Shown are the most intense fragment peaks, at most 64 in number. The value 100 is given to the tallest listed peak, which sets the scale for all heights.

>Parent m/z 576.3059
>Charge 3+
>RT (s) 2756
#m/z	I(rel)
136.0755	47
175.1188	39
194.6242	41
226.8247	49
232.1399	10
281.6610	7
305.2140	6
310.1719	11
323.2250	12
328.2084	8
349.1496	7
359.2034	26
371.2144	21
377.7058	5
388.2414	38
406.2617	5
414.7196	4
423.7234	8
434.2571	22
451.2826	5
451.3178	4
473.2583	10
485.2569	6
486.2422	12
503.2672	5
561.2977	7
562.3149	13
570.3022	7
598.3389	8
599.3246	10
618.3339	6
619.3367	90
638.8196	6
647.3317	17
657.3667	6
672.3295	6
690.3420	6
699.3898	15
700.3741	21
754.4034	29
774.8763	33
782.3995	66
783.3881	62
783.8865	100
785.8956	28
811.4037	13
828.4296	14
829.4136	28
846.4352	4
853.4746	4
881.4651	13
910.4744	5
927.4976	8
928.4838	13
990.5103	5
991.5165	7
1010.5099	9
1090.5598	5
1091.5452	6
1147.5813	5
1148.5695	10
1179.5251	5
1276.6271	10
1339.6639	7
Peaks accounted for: 136.0755 = imm. Y | 175.1188 = y1 | 194.6242 = y3++ | 305.2140 = tag ion | 349.1496 = internal QGY | 359.2034 = y6++ | 371.2144 = y3-NH3 | 388.2414 = y3 | 406.2617 = a1 | 414.7196 = y7-H2O++ | 423.7234 = y7++ | 434.2571 = b1 | 473.2583 = y8++ | 485.2569 = y4-H2O | 486.2422 = y4-NH3 | 503.2672 = y4 | 562.3149 = b2 | 570.3022 = precursor-H2O+++ | 598.3389 = y5-H2O | 599.3246 = y5-NH3 | 619.3367 = b3 | 638.8196 = y11-NH3++ | 647.3317 = y11++ | 699.3898 = y6-H2O | 700.3741 = y6-NH3 | 754.4034 = a4 | 782.3995 = b4 | 828.4296 = y7-H2O | 829.4136 = y7-NH3 | 846.4352 = y7 | 853.4746 = a5 | 881.4651 = b5 | 927.4976 = y8-H2O | 928.4838 = y8-NH3 | 1010.5099 = b6 | 1090.5598 = y9-H2O | 1091.5452 = y9-NH3 | 1147.5813 = y10-H2O | 1148.5695 = y10-NH3 | 1276.6271 = y11-NH3 | 1339.6639 = b9
Ranking:
* (+304.21)-EQGYVETLDGRR, probability 0.99
Modified residues: a TMTpro tag on the N-terminus
Molecular formula: C67[13C]7H120N20[15N]2O25
Calculated mass: 1725.8971 Da
Mass error: -0.7 ppm
Backbone bonds with an ion: 9 of 11
Order not fixed by the main ion series: T7-L8, G10-R11

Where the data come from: Proteolysis: trypsin. Run on Orbitrap Fusion Lumos.